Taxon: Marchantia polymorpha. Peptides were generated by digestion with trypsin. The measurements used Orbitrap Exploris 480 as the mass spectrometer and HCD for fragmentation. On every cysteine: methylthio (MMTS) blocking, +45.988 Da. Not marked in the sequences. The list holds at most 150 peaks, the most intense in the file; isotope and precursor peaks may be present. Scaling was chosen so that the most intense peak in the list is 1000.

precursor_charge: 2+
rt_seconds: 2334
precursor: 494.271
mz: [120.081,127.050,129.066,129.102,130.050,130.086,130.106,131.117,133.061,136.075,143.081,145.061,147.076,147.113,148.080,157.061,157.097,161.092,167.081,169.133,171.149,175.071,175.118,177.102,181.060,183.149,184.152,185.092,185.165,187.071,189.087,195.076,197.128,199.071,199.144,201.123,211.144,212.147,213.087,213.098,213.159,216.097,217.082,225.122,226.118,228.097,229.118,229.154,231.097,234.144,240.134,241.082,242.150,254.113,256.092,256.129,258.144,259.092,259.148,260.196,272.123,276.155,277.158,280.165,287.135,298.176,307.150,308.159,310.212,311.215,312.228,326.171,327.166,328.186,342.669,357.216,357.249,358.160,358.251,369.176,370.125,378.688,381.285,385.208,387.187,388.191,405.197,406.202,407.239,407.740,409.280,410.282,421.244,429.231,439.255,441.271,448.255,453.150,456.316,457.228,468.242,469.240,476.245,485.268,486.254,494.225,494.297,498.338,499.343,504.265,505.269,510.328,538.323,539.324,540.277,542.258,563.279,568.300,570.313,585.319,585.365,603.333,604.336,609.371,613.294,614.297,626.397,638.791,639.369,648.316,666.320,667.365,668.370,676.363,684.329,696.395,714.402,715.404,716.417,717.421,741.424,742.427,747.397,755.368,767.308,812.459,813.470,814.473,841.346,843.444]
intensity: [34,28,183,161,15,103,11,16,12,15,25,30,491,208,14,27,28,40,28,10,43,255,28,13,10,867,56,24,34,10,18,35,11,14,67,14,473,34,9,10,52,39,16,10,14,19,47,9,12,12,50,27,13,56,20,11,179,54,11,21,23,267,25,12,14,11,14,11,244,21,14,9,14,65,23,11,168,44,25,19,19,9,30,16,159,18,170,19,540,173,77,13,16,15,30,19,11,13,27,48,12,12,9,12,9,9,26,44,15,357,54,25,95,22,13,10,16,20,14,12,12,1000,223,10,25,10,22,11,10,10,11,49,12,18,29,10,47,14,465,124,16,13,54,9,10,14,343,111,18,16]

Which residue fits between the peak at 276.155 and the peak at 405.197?
The match is glutamate (E): gap 129.042, residue mass 129.043.

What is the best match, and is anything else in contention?
SSPIVVEEK
How sure: 99%
Alternatives: nothing close

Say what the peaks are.
129.10 is y1-H2O, 130.09 is y1-NH3, 130.11 is y1-H2O iso1, 147.08 is a2, 147.11 is y1, 148.08 is a2 iso1, 157.06 is b2-H2O, 157.10 is SP-CO internal, 167.08 is SP-H2O internal, 171.15 is VV-CO internal, 175.07 is b2, 183.15 is PI-CO internal, 184.15 is PI-CO internal iso1, 185.09 is SP internal, 185.17 is IV-CO internal, 199.14 is VV internal, 201.12 is VE-CO internal, 211.14 is PI internal, 212.15 is PI internal iso1, 213.16 is IV internal, 229.12 is VE internal, 231.10 is EE-CO internal, 241.08 is EE-H2O internal, 254.11 is b3-H2O, 258.14 is y2-H2O, 259.09 is EE internal, 259.15 is y2-H2O iso1, 272.12 is b3, 276.16 is y2, 277.16 is y2 iso1, 280.17 is SPI-H2O internal, 298.18 is SPI internal, 310.21 is PIV internal, 311.22 is PIV internal iso1, 312.23 is IVV internal, 328.19 is VVE internal, 358.16 is VEE internal, 385.21 is b4, 387.19 is y3-H2O, 388.19 is y3-H2O iso1, 405.20 is y3, 406.20 is y3 iso1, 407.24 is y7^2, 407.74 is y7^2 iso1, 409.28 is PIVV internal, 410.28 is PIVV internal iso1, 441.27 is IVVE internal, 457.23 is VVEE internal, 485.27 is parent-H2O^2, 486.25 is y4-H2O, 504.27 is y4, 505.27 is y4 iso1, 538.32 is PIVVE internal, 539.32 is PIVVE internal iso1, 585.32 is y5-H2O, 603.33 is y5, 604.34 is y5 iso1, 667.37 is PIVVEE internal, 668.37 is PIVVEE internal iso1, 716.42 is y6, 717.42 is y6 iso1, 813.47 is y7, 814.47 is y7 iso1